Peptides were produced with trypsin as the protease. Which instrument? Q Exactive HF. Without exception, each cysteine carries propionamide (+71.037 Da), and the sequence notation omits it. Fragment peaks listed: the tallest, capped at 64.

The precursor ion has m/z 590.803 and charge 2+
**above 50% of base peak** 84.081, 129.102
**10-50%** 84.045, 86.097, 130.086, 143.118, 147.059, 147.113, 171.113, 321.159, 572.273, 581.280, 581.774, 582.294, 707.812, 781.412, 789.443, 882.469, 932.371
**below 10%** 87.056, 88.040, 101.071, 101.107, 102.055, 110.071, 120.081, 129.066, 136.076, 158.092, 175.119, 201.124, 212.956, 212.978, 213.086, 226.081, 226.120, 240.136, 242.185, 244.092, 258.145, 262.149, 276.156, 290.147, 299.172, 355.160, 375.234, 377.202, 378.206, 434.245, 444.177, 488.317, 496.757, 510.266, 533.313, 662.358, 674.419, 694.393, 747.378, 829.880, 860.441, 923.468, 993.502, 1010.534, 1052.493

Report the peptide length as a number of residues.
Residue count: 9.

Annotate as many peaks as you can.
m/z 84.045: E-H2O immonium
m/z 84.081: K-NH3 immonium
m/z 86.097: L/I immonium
m/z 87.056: N immonium
m/z 101.107: a1
m/z 102.055: E immonium
m/z 120.081: F immonium
m/z 129.102: y1-H2O
m/z 130.086: y1-NH3
m/z 147.113: y1
m/z 240.136: b2-H2O
m/z 258.145: b2
m/z 321.159: y2
m/z 355.160: b3-NH3
m/z 434.245: y3
m/z 533.313: y4
m/z 582.294: precursor-NH3^2
m/z 662.358: y5
m/z 747.378: b6
m/z 860.441: b7
m/z 923.468: y7

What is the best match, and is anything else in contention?
KENFEVLCK, very high
Likely also present: NEM[Oxidation]DSVIISR/2 at m/z 590.29, with y1 175.119, b2 244.092, y2 262.149, y3 375.234, y4 488.317, y6 674.419, y7 789.443